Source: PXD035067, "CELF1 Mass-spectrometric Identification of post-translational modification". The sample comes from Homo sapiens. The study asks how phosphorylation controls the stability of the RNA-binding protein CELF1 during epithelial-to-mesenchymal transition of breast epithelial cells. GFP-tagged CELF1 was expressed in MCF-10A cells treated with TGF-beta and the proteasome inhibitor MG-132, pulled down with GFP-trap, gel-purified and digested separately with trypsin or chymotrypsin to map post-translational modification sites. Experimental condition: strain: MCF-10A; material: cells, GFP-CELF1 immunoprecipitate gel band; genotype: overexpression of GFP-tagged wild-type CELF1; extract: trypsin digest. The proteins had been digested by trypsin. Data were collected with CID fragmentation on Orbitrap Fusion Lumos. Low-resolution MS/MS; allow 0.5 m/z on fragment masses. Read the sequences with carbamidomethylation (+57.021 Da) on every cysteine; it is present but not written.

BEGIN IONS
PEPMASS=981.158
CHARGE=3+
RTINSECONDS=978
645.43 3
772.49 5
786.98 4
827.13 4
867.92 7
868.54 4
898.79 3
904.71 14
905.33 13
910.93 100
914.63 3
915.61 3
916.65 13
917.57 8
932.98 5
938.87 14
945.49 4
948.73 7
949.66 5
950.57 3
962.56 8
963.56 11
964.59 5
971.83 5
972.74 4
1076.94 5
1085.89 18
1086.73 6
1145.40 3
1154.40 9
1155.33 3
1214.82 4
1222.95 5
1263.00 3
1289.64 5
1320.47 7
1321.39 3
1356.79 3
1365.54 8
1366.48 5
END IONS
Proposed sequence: VLPGMHHPIQMKPADSEKNNAVEDRK
Certainty: very likely
Runners-up: -
Mods: none
Chemical formula: C125H205N39O39S2
Explained intensity: 52%
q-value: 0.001
Measured neutral mass: 2940.452 Da
Residues whose order the peaks leave open: V1-L2, P3-H6, P8-Q10, M11-K12, P13-D15, S16-K18, N19-K26
Interpreted peaks: y8 945.49; y11 1289.64; y11^2 645.43; y14^2 786.98; y16^2 916.65; y19^2 1085.89; y20^2 1154.40; y24^3 910.93; b7 772.49; b15^2 827.13; y24-H2O^3 904.71